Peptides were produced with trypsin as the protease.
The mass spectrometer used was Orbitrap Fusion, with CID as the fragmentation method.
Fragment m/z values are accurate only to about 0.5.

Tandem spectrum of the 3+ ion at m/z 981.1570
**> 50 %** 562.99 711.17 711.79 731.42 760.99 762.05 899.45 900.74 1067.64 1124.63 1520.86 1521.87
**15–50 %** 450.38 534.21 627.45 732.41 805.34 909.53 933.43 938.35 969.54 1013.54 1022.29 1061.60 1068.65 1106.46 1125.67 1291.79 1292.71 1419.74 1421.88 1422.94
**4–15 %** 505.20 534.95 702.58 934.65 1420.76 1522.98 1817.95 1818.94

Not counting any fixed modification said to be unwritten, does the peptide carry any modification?
Yes, list a TMT 6/10/11-plex tag on the N-terminus, oxidation on M3 and a TMT 6/10/11-plex tag on K23.

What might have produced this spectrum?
{"[TMT6plex]-DIM[Oxidation]EAQQTEQTPAEGPAPAPEEK[TMT6plex]": 0.99}

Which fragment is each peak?
  450.38 y6++
  505.20 y2
  534.21 y8++
  562.99 y9++
  627.45 y10++
  702.58 y12-H2O++
  711.79 y12++
  731.42 y4
  732.41 y4 iso1
  760.99 b11++
  805.34 b5
  899.45 y6
  900.74 b14-H2O++
  909.53 b14++
  933.43 b6
  938.35 b15++
  1022.29 b17++
  1061.60 b7
  1067.64 y8
  1068.65 y8 iso1
  1106.46 b19++ or y9-H2O
  1124.63 y9
  1125.67 y9 iso1
  1291.79 b9
  1292.71 b9 iso1
  1419.74 b10
  1420.76 b10 iso1
  1421.88 y12
  1422.94 y12 iso1
  1520.86 b11
  1521.87 b11 iso1
  1817.95 b14
  1818.94 b14 iso1

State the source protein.
Uncharacterized protein (PAPYR_1050, A0ABQ8UTF4), residues 61 to 83.

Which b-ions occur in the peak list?
b5, b6, b7, b9, b10, b11, b14, b15 and b17.